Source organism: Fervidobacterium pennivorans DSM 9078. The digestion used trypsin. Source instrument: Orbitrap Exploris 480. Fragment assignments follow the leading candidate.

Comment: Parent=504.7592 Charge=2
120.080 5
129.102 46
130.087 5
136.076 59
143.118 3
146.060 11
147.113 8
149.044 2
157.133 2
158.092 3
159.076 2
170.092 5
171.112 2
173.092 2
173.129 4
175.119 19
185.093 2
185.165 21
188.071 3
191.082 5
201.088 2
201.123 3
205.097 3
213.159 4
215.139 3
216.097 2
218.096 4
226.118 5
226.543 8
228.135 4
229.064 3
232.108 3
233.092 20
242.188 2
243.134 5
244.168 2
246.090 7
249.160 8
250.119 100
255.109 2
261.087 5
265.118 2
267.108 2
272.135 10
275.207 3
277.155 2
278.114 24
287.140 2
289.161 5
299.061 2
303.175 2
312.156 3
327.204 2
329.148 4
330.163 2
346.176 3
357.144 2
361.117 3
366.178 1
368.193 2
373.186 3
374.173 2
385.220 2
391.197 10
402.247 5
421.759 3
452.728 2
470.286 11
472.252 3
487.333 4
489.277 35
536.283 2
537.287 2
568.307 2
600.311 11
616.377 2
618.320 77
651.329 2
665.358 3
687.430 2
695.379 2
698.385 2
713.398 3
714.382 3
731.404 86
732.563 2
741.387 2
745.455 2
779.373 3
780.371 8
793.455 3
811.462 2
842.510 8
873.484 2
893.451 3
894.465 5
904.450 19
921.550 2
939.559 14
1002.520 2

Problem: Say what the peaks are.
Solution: {"175.12": "y1", "289.16": "y2", "402.25": "y3", "489.28": "y4", "618.32": "y5", "731.40": "y6", "894.47": "y7", "278.11": "b2", "391.20": "b3", "158.09": "y1-NH3", "272.14": "y2-NH3", "385.22": "y3-NH3", "472.25": "y4-NH3", "600.31": "y5-H2O", "713.40": "y6-H2O", "714.38": "y6-NH3", "261.09": "b2-NH3", "373.19": "b3-H2O", "374.17": "b3-NH3", "250.12": "a2", "173.13": "int SI-CO", "201.12": "int SI", "215.14": "int IE-CO", "228.14": "int IN", "243.13": "int IE", "249.16": "int YI-CO", "277.16": "int YI", "136.08": "imm Y"}

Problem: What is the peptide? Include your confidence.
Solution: NYIESINR
Estimated confidence: confident
Next best: none found

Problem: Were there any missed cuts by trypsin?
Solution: Missed cleavages: none.

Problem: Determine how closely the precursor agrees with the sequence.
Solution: The calculated m/z comes out at 504.7591, for an error of +0.2 ppm.